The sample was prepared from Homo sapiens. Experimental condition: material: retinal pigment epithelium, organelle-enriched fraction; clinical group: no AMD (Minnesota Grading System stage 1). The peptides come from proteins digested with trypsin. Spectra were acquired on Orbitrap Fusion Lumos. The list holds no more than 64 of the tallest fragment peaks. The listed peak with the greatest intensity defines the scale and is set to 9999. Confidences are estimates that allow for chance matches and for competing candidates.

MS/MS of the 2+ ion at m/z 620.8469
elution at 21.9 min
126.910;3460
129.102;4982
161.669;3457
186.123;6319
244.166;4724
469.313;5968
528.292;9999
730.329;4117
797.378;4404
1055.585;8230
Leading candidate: GKPSSDTVPKPK, probability 0.90
Calculated monoisotopic mass: 1239.6823 Da
Error: -2.5 ppm
Intensity explained: 57%
Protein match: DNA topoisomerase 2-beta (TOP2B, Q02880)
Precursor neutral mass: 1239.679 Da
Peak annotations: y(1)-H2O (129.102), b(2) (186.123), y(2) (244.166), y(4) (469.313), y(10) 2+ (528.292)